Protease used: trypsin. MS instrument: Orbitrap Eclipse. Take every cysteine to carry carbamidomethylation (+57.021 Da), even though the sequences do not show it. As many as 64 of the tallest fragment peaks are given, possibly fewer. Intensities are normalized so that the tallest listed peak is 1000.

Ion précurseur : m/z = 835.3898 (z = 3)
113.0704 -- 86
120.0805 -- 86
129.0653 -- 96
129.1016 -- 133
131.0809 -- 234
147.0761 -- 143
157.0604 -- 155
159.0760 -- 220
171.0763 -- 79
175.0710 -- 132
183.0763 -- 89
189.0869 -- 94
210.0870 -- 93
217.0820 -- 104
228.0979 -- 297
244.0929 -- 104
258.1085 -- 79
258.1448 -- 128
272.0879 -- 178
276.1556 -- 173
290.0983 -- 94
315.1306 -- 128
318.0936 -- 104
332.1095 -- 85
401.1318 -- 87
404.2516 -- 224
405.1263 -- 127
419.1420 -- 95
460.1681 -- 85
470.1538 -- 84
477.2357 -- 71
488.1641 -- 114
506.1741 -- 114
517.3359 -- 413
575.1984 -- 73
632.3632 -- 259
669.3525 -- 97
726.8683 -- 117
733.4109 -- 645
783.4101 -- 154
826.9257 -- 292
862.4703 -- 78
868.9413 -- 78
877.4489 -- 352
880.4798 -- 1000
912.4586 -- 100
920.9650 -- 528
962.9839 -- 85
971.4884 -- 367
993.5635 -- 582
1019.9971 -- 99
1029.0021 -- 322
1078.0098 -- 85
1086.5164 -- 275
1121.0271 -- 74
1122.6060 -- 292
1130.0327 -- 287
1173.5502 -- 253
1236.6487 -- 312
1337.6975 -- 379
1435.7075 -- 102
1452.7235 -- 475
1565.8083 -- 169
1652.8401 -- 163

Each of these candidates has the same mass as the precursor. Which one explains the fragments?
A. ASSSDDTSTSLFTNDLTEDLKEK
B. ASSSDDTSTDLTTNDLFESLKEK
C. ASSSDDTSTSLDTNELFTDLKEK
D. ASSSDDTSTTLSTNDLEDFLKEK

Candidate C. In terms of matched b and y ions, the counts are 18 for A, 16 for B, 25 for C and 13 for D.

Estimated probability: 99%
Assignments: 276.1556: y2, 404.2516: y3, 517.3359: y4, 632.3632: y5, 733.4109: y6, 880.4798: y7, 993.5635: y8, 1122.6060: y9, 1236.6487: y10, 1337.6975: y11, 669.3525: y11^2, 1452.7235: y12, 726.8683: y12^2, 1565.8083: y13, 783.4101: y13^2, 1652.8401: y14, 826.9257: y14^2, 877.4489: y15^2, 920.9650: y16^2, 971.4884: y17^2, 1029.0021: y18^2, 1086.5164: y19^2, 1130.0327: y20^2, 1173.5502: y21^2, 159.0760: b2, 129.1016: y1-H2O, 258.1448: y2-H2O, 862.4703: y7-H2O, 1435.7075: y12-NH3, 868.9413: y15-NH3^2, 912.4586: y16-NH3^2, 962.9839: y17-NH3^2, 1019.9971: y18-H2O^2, 1078.0098: y19-NH3^2, 1121.0271: y20-H2O^2, 228.0979: b3-H2O, 315.1306: b4-H2O, 131.0809: a2, 147.0761: SS-CO internal, 157.0604: SS-H2O internal, 171.0763: TS-H2O internal, 175.0710: SS internal, 189.0869: TS internal, 217.0820: DT internal, 244.0929: NE internal, 272.0879: SSD-H2O internal, 290.0983: SSD internal, 318.0936: SDD internal, 332.1095: DDT internal, 405.1263: SSDD internal, 419.1420: SDDT internal, 460.1681: DTNE internal, 477.2357: LFTD internal, 120.0805: F immonium